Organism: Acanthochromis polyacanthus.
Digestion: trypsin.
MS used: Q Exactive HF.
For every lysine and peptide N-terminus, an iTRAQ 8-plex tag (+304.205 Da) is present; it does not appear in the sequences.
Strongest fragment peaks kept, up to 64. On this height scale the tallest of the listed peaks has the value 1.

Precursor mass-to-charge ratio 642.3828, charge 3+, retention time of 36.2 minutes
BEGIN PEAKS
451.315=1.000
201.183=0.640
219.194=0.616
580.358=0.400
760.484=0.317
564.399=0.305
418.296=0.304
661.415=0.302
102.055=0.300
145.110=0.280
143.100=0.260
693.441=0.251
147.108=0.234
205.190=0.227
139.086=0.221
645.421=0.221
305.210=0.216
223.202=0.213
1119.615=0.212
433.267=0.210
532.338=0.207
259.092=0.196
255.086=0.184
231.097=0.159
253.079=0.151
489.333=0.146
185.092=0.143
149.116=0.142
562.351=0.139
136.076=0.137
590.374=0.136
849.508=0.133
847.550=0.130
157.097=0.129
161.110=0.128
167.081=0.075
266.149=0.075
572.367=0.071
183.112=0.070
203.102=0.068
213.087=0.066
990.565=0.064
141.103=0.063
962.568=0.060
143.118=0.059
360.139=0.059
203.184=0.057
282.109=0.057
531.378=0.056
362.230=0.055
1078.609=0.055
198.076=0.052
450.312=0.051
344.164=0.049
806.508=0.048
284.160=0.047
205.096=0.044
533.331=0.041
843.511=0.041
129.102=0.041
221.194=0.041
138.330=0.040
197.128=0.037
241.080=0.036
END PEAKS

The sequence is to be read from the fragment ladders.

For precursor m/z 642.3828 and charge 3+: neutral mass 1924.127 Da.

Starting from water plus a proton (19.018), the y series reads from the C-terminus:
y1 451.315: +432.297 = K(+304.21)
y2 580.358: +129.043 = E
y3 693.441: +113.083 = L/I
What is left from the last y ion to MH+: 1231.69 = an unread stretch

b series, reading in from the N-terminus, initial value a proton (1.007):
b1 418.296: +417.289 = L/I with the terminal +304.21
b2 489.333: +71.037 = A
b3 590.374: +101.041 = T
b4 661.415: +71.041 = A
b5 760.484: +99.069 = V
b7 990.565: +230.081 = a gap that may be E + T (this step gives no order)
b8 1119.615: +129.050 = E

Joining the ladders at b 1119.615 and y 693.441: 113.09 = L/I

Putting the steps together: LATAV[gap 230.081]ELLEK. This is not a full sequence. Read L as L or I.

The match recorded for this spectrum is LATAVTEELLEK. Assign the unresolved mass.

The gap of 230.081 is TE, calculated 230.090.
The whole peptide comes to 1924.134 Da, against 1924.127 measured.

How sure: 0.99
What each peak is:
451.32: y(1)
580.36: y(2)
760.48: b(5)
418.30: b(1)
661.42: b(4)
102.06: imm. E
693.44: y(3)
305.21: whole tag
1119.62: b(8)
489.33: b(2)
562.35: y(2)-H2O
590.37: b(3)
572.37: b(3)-H2O
990.57: b(7)
360.14: internal TEE
843.51: b(6)-H2O
Probably co-isolated: GAVLFGLDPSVIK, charge 3, m/z 642.06; its peaks: b(2) 433.27, b(3) 532.34, y(2) 564.40, b(4) 645.42, y(5) 847.55, b(6) 849.51